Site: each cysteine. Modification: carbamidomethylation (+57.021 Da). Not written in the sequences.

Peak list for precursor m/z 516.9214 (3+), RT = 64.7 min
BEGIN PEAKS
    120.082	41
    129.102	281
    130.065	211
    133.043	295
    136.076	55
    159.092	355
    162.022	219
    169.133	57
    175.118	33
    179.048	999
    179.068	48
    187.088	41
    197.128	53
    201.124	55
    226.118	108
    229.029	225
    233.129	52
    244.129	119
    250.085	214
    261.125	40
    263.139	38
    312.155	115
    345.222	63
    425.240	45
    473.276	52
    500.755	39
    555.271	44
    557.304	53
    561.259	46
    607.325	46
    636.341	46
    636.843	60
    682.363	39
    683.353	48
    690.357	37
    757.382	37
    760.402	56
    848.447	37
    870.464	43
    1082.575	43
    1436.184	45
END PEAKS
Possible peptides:
1. KDPYGKPVDIWAC (toss-up, 50%)
2. KDPYGKPVDLWAC (toss-up, 50%)
Neutral mass: 1547.742 Da
Assignments under the best match: immonium C(cam) 133.043, immonium Y 136.076, immonium W 159.092, internal-PV-CO 169.133, y1+ 179.048, internal-PV 197.128, b2-H2O+ 226.118, internal-PY-CO 233.129, b2+ 244.129, y2+ 250.085, internal-PY 261.125, internal-PVD 312.155, internal-PVDI 425.240, b9++ 500.755, b10++ 557.304, b5+ 561.259

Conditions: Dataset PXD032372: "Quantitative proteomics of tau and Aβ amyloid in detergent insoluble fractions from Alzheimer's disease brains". This one is from Homo sapiens. Sample conditions: material: frontal cortex; clinical group: Alzheimer's disease. Proteins were cut into peptides with trypsin. Instrument used: Orbitrap Eclipse. Fragmentation used: HCD.